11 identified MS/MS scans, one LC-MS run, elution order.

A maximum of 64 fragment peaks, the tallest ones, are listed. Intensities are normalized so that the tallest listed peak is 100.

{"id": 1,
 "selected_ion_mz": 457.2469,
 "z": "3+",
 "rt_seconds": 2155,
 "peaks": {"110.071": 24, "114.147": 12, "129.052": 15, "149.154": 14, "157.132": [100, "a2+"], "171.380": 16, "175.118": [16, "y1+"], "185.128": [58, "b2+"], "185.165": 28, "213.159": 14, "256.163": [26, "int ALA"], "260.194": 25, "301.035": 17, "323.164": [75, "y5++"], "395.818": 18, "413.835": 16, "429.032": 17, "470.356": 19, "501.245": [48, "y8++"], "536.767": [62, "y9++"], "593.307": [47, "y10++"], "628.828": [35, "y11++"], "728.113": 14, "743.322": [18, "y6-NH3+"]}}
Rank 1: LALALQDGRPC[Carbamidomethyl]R
Probability correct: 99%

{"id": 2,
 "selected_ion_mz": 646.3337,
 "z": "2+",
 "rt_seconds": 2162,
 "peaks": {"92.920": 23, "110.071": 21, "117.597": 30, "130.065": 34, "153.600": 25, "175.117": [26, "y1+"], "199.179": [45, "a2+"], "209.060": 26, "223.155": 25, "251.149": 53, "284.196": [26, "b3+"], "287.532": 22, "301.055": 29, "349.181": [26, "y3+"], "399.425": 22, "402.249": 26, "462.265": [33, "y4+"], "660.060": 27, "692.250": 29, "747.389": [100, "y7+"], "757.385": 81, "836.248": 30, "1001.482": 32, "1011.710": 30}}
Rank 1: LLGM[Oxidation]NPSTLSSR
Probability correct: 90%

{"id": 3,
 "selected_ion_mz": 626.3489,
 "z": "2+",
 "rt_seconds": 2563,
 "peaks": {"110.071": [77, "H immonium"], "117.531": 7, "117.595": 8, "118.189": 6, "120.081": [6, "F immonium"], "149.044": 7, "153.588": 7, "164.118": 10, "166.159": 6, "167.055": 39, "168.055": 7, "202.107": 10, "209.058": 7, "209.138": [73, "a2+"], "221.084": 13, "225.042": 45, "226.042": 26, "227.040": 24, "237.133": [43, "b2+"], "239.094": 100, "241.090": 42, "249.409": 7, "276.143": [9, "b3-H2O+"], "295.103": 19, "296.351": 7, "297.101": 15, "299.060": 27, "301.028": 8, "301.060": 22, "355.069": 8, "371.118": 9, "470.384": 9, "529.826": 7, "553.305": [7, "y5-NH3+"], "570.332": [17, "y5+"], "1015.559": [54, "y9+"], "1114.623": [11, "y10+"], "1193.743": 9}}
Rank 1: HVGFLQPLQGR
Probability correct: 90%

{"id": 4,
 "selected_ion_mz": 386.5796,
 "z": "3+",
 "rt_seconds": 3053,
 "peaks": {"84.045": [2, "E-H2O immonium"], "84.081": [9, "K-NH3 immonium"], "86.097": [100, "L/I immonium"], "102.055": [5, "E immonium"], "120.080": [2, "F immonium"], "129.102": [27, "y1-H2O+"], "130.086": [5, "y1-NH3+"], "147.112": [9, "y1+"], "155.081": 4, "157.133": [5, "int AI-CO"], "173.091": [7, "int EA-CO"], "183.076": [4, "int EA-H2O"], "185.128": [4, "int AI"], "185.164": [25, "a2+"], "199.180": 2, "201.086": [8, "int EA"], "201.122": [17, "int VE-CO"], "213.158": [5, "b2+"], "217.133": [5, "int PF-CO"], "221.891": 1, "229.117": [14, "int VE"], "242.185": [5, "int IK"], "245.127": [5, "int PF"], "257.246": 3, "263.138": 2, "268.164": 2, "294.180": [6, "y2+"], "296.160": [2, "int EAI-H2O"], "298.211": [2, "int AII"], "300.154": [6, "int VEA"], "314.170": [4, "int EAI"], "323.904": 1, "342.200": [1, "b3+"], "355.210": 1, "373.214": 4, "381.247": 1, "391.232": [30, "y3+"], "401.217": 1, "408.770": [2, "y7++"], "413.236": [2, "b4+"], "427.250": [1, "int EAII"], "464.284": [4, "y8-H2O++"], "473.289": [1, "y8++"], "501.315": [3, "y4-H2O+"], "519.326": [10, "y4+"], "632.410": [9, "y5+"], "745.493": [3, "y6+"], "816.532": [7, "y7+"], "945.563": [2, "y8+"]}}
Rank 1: LVEAIIKPFK
Probability correct: 99%

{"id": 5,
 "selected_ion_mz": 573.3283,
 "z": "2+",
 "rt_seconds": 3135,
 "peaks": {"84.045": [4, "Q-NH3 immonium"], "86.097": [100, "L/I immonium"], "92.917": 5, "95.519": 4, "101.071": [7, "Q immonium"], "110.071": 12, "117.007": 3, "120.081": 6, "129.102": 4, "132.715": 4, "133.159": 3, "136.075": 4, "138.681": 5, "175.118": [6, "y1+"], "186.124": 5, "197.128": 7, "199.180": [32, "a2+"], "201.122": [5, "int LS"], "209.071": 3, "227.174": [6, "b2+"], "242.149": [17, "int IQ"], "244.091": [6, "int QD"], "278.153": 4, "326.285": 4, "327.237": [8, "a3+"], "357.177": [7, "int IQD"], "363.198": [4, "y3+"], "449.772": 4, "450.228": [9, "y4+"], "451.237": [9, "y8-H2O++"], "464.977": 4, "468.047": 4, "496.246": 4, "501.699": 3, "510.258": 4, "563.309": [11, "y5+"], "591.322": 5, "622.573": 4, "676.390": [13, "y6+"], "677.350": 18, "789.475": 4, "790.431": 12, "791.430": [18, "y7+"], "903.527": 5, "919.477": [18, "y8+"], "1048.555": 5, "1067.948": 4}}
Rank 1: IIQDLLSSTR
Probability correct: 99%

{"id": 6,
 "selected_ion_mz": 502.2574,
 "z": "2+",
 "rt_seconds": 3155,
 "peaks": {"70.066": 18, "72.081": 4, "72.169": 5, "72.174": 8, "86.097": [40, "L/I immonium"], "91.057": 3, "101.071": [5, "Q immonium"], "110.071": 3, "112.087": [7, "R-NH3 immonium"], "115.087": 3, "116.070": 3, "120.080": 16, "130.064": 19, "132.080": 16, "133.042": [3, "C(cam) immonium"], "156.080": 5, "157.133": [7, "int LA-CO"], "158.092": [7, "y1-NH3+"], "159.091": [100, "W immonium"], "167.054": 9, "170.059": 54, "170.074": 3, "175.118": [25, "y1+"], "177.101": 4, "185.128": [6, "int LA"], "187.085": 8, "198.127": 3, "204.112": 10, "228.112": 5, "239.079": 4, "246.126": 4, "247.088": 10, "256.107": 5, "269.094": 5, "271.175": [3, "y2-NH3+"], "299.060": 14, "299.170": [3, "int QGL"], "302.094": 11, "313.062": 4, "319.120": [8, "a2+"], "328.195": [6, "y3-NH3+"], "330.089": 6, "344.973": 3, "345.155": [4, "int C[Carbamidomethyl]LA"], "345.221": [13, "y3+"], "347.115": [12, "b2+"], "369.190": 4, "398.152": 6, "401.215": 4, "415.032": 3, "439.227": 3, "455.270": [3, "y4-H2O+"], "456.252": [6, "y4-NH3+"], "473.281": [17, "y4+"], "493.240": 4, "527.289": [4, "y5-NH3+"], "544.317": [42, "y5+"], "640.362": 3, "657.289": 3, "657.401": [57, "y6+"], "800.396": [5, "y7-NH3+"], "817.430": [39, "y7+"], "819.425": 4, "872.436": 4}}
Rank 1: WC[Carbamidomethyl]LAQGLR
Probability correct: 99%

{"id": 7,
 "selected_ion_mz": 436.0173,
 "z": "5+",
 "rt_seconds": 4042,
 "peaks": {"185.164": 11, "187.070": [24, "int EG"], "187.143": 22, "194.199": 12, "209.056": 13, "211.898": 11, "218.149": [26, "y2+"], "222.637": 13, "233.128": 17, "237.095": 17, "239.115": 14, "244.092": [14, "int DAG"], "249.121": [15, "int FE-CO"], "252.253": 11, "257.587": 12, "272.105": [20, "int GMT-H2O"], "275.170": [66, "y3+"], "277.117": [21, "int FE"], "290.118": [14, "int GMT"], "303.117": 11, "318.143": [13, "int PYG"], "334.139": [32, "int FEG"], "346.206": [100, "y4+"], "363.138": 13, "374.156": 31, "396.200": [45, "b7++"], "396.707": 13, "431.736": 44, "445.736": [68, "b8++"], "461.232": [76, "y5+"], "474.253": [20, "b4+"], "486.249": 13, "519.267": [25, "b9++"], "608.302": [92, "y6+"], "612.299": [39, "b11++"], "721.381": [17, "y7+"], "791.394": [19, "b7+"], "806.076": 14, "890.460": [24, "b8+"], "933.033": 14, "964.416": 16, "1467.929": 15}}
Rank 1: KHHAPYGVFEGMTIFDAGAK
Probability correct: 99%

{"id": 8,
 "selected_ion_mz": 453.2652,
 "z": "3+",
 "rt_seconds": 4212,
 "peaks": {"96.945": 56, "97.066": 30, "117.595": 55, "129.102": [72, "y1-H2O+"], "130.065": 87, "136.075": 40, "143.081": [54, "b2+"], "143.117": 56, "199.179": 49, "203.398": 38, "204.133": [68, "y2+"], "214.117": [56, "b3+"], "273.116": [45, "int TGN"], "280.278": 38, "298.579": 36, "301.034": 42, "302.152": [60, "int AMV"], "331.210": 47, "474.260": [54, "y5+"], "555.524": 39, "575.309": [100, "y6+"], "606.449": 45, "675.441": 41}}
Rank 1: AAAMVLIITGNVGK
Probability correct: 90%

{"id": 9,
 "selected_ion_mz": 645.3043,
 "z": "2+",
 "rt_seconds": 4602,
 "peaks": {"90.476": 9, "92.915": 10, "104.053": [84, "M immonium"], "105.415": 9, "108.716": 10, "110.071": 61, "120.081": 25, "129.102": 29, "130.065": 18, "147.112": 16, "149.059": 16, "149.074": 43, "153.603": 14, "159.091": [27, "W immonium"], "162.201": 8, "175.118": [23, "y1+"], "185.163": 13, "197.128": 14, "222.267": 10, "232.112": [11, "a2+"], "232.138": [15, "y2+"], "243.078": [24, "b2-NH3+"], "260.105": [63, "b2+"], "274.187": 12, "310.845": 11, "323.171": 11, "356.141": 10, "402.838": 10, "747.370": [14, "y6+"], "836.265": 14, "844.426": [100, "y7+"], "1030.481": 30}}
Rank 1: MQWPSWEIGR
Probability correct: 99%

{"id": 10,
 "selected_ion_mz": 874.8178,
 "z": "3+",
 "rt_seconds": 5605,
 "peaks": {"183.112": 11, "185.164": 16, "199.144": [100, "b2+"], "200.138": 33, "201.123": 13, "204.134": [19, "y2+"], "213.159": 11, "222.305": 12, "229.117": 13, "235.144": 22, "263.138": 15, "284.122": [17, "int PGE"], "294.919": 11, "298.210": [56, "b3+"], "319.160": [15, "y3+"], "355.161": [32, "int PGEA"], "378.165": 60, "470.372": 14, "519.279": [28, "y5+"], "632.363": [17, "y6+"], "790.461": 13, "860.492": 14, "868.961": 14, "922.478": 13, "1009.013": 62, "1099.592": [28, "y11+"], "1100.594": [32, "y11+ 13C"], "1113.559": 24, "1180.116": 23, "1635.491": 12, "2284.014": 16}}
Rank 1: VVVLPLTSHVDSLYPGEALITVDGK
Probability correct: 90%

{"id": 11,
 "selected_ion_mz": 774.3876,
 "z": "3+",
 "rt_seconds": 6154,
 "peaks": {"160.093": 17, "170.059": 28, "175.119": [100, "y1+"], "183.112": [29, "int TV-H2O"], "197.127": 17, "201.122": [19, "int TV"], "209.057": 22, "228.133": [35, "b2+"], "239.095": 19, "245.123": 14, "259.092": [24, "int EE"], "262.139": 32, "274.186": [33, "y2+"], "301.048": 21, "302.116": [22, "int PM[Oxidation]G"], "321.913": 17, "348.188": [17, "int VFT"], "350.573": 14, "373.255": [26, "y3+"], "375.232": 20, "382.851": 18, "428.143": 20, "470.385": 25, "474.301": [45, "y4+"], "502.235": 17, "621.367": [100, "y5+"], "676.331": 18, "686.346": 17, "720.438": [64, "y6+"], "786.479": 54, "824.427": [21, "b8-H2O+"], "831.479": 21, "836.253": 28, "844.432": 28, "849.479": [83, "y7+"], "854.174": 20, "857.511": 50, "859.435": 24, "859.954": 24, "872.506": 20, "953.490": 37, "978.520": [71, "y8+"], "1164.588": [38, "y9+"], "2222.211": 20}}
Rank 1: LNPM[Oxidation]GTVLEGEWEEVFTVVR
Probability correct: 99%

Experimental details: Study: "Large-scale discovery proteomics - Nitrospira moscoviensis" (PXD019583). The sample is from Nitrospira moscoviensis. Sample details: run type: fraction series; strain: M-1; genome: NZ_CP011801.1; material: cells; medium: NOB mineral salts medium with nitrite; setting: membrane bioreactor, steady state; extract: soluble protein fraction, high pH reversed-phase fractionated; fraction: high pH fraction 7. The peptides result from digestion with trypsin. Measured on Q Exactive.